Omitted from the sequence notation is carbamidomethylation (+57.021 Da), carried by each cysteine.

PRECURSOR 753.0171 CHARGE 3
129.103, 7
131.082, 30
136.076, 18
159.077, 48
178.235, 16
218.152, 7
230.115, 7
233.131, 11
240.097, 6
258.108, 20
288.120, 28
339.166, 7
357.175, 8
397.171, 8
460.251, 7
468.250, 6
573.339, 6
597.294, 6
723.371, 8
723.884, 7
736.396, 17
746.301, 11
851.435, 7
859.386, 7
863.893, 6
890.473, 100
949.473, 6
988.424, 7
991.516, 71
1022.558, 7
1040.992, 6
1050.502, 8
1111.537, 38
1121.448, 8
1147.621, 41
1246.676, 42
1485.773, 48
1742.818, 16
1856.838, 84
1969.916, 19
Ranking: {"SAELNGSDRTDPYDYLNQAK": "firm"}
Modified residues: none
Molecular formula: C95H145N27O37
Calculated mass: 2256.0295 Da
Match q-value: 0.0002
Source protein: Uncharacterized protein LOC113501910 isoform X1 (LOC113501910, A0A7E5WED3)
Protein positions: 312-331
Species: Trichoplusia ni
Observed mass: 2256.029 Da
Peaks accounted for:
129.103, 7 (y1-H2O)
131.082, 30 (a2)
136.076, 18 (Y immonium)
159.077, 48 (b2)
178.235, 16 (none)
218.152, 7 (y2)
230.115, 7 (none)
233.131, 11 (none)
240.097, 6 (none)
258.108, 20 (none)
288.120, 28 (b3)
339.166, 7 (int(ELN-H2O))
357.175, 8 (int(ELN))
397.171, 8 (none)
460.251, 7 (y4)
468.250, 6 (none)
573.339, 6 (y5)
597.294, 6 (none)
723.371, 8 (none)
723.884, 7 (none)
736.396, 17 (y6)
746.301, 11 (none)
851.435, 7 (y7)
859.386, 7 (none)
863.893, 6 (none)
890.473, 100 (none)
949.473, 6 (none)
988.424, 7 (none)
991.516, 71 (none)
1022.558, 7 (none)
1040.992, 6 (y18-H2O++)
1050.502, 8 (none)
1111.537, 38 (y9)
1121.448, 8 (none)
1147.621, 41 (none)
1246.676, 42 (none)
1485.773, 48 (none)
1742.818, 16 (y15)
1856.838, 84 (y16)
1969.916, 19 (y17)

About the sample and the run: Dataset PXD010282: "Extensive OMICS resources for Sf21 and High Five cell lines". Organisms in this study: Spodoptera frugiperda and Trichoplusia ni. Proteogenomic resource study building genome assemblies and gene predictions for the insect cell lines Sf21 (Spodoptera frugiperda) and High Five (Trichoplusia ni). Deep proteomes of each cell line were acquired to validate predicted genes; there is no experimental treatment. Sample details: strain: High Five; material: cells; extract: tryptic peptides, high pH reversed-phase prefractionated; method: MaxQuant Andromeda peak list, HCD FTMS. The protease here was trypsin. The software merged each recognised isotope cluster into one peak at charge 1.